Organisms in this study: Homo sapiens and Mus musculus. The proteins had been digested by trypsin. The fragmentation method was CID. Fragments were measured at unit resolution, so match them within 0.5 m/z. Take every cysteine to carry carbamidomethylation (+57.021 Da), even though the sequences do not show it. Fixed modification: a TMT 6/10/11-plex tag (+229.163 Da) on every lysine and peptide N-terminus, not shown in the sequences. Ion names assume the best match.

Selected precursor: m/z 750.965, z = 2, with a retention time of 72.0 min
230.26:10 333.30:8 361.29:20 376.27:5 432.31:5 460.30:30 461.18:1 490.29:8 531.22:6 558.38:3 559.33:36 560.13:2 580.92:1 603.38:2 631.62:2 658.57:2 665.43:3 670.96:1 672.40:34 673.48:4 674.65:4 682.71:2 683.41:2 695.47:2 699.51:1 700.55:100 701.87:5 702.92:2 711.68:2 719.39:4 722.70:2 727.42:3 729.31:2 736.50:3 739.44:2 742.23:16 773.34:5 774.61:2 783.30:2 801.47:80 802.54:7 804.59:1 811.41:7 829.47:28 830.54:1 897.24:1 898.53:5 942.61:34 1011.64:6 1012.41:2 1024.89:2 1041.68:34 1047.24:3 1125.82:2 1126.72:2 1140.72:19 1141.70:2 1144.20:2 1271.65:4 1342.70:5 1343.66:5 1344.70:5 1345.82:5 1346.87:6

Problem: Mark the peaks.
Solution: 376.27 [y1 +K]; 490.29 [y2 +N]; 603.38 [y3 +L]; 700.55 [y4 +P]; 829.47 [y5 +E]; 942.61 [y6 +L]; 1041.68 [y7 +V]; 1140.72 [y8 +V]; 361.29 [b1 +M]; 460.30 [b2 +V]; 559.33 [b3 +V]; 672.40 [b4 +L]; 801.47 [b5 +E]; 898.53 [b6 +P]; 1011.64 [b7 +L]; 683.41 [y4-NH3]; 811.41 [y5-H2O]; 333.30 [a1]; 432.31 [a2]; 531.22 [a3]; 742.23 [parent-H2O 2+]; 461.18 [b2 M+1]; 560.13 [b3 M+1]; 673.48 [b4 M+1]; 802.54 [b5 M+1]; 830.54 [y5 M+1]; 1141.70 [y8 M+1]

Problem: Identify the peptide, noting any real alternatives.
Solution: MVVLEPLNK, probability 99%